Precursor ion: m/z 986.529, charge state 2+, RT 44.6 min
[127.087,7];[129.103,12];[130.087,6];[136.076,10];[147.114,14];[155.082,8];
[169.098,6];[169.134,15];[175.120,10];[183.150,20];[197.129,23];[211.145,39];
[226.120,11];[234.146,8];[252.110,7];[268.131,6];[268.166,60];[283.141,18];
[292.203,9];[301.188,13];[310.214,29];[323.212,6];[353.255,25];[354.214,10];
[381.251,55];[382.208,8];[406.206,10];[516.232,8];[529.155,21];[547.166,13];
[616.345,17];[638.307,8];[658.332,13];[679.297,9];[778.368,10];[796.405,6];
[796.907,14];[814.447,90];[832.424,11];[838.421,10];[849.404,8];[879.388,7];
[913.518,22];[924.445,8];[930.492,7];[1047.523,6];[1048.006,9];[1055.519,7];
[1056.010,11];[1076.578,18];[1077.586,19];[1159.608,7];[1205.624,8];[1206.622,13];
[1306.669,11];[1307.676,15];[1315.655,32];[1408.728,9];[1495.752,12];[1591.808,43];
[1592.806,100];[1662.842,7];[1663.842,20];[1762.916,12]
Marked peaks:
  175.120 y1
  406.206 y4
  616.345 y6
  814.447 y8
  913.518 y9
  1076.578 y10
  1205.624 y11
  1306.669 y12
  1591.808 y15
  796.405 y15²⁺
  1662.842 y16
  211.145 b2
  310.214 b3
  381.251 b4
  292.203 b3-H2O
  183.150 a2
  353.255 a4
  268.166 int(PVA)
  516.232 int(PSTTE)
  679.297 int(PSTTEY)
  136.076 Imm-Y
  1077.586 y10 M+1
  1307.676 y12 M+1
Proposed peptides: {"LPVAPSTTEYVPTPISGSR": "almost certain"}
PTMs: none | Theoretical neutral mass: 1971.0313 Da | Bond coverage: 11 of 18 | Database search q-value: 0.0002 | Measured neutral mass: 1971.043 Da | Residues whose order the peaks leave open: L1-P2, P5-T7, P12-T13, P14-I15, S16-S18
Apparently also in the isolation window: GPQVYTMAPPKEEM(ox)TQSQVSITC(cam)MVK (3+, m/z 986.14): y1 147.114, b2 155.082, b3 283.141, b4 382.208, y5 638.307, y7 838.421

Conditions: The proteins underwent trypsin digestion. MS instrument: Q Exactive HF-X | fragmentation: HCD.